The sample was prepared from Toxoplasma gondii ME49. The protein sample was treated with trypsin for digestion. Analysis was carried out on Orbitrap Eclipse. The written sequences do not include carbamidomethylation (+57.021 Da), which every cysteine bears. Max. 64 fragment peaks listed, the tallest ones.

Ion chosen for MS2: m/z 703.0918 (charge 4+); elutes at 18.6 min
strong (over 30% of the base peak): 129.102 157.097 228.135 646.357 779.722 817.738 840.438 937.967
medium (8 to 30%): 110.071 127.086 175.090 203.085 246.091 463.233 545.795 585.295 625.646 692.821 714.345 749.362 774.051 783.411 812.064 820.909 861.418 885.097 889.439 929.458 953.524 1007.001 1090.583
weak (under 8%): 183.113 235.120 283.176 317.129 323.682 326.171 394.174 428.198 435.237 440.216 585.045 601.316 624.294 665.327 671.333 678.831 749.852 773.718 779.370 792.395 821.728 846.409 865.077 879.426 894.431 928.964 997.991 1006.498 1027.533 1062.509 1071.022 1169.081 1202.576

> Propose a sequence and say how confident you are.
GVAMNPVEHPHGGGNHQHIGHPSTVSR
Probability correct: 99%
Lower-ranked matches: -

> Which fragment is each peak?
110.071 = immonium H, 129.102 = a2, 157.097 = b2, 175.090 = int. AM-CO, 203.085 = int. AM, 228.135 = b3, 235.120 = int. HP, 246.091 = int. MN, 317.129 = int. AMN, 323.682 = y6^2, 326.171 = int. PVE, 440.216 = int. NPVE, 463.233 = int. PVEH, 545.795 = y10^2, 601.316 = y11-NH3^2, 625.646 = y18^3, 646.357 = y6, 671.333 = y19^3, 714.345 = y20^3, 779.722 = y22^3, 783.411 = y7, 792.395 = y15^2, 817.738 = y23^3, 820.909 = y16^2, 840.438 = y8, 861.418 = y24^3, 885.097 = y25^3, 889.439 = y17^2, 928.964 = y18-H2O^2, 929.458 = y18-NH3^2, 937.967 = y18^2, 953.524 = y9, 997.991 = y19-NH3^2, 1006.498 = y19^2, 1007.001 = y19^2 M+1, 1062.509 = y20-NH3^2, 1071.022 = y20^2, 1090.583 = y10, 1169.081 = y22^2

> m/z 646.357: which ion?
The ion observed at m/z 646.357 is y6. It represents the last 6 residues (PSTVSR), charge 1+.

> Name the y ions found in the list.
y6, y7, y8, y9, y10, y15, y16, y17, y18, y19, y20, y22, y23, y24 and y25.

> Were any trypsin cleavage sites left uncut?
No, none.